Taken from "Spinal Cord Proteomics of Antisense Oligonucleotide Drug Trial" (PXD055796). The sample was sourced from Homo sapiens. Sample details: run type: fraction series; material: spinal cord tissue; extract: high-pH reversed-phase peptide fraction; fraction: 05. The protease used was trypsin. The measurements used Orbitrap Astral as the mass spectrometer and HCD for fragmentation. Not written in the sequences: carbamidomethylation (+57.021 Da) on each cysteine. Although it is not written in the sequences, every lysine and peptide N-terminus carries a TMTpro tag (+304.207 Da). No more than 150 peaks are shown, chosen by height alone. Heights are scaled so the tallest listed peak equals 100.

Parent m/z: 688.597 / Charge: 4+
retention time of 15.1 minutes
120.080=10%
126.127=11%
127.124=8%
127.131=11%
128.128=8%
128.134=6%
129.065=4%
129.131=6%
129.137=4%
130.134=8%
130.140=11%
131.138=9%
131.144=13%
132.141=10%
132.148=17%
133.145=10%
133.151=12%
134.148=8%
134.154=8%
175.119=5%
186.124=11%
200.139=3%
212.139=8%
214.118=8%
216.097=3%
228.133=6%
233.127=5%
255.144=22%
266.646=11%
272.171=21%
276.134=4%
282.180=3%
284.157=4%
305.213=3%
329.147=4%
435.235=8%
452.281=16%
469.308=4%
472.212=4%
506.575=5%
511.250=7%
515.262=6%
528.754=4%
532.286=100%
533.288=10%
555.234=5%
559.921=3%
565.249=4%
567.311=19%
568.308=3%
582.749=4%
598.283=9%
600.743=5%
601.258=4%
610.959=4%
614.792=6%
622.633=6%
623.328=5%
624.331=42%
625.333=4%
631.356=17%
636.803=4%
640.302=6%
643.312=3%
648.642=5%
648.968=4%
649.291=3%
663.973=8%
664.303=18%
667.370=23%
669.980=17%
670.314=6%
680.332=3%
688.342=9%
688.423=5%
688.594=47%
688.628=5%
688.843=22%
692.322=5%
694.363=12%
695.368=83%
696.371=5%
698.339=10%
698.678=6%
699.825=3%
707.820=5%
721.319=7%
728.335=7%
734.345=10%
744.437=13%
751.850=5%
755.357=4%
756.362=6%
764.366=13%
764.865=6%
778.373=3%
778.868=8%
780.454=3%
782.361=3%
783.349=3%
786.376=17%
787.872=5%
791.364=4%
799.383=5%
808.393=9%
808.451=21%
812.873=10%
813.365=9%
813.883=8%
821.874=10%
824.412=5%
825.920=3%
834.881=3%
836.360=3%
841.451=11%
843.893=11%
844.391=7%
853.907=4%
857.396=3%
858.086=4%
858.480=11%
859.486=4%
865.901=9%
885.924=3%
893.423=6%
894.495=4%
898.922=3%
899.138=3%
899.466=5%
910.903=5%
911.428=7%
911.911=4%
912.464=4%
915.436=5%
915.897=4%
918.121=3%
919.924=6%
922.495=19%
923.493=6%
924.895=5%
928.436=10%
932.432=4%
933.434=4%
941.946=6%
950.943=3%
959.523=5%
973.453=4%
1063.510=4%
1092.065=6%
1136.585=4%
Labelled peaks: 120.080 [immonium F]; 126.127 [reporter]; 127.124 [reporter]; 127.131 [reporter]; 128.128 [reporter]; 128.134 [reporter]; 129.065 [int(GA)]; 129.131 [reporter]; 129.137 [reporter]; 130.134 [reporter]; 130.140 [reporter]; 131.138 [reporter]; 131.144 [reporter]; 132.141 [reporter]; 132.148 [reporter]; 133.145 [reporter]; 133.151 [reporter]; 134.148 [reporter]; 134.154 [reporter]; 175.119 [y1]; 186.124 [int(NV-CO)]; 200.139 [int(LN-CO)]; 214.118 [int(NV)]; 216.097 [int(TN)]; 228.133 [int(LN)]; 255.144 [y2-NH3]; 266.646 [y4++]; 272.171 [y2]; 276.134 [int(FQ)]; 305.213 [intact tag]; 329.147 [int(NVD)]; 435.235 [y3]; 452.281 [b1]; 515.262 [y4-NH3]; 532.286 [y4]; 533.288 [y4 13C]; 567.311 [b2]; 624.331 [b3]; 625.333 [b3 13C]; 631.356 [y5]; 667.370 [a4]; 688.594 [precursor++++]; 688.843 [precursor++++ 13C]; 692.322 [y11-H2O++]; 695.368 [b4]; 696.371 [b4 13C]; 744.437 [y6]; 751.850 [y12++]; 780.454 [a5]; 799.383 [y13-H2O++]; 808.393 [y13++]; 808.451 [b5]; 841.451 [y7-NH3]; 857.396 [y14-NH3++]; 858.480 [y7]; 859.486 [y7 13C]; 865.901 [y14++]; 894.495 [a6]; 915.436 [y15++]; 922.495 [b6]; 923.493 [b6 13C]; 959.523 [y8]; 1136.585 [b8]
Plausible peptides:
1) FDGALNVDLTEFQTNLVPYPR + a calcium ion in place of two protons (+37.947 Da) (site open) 90%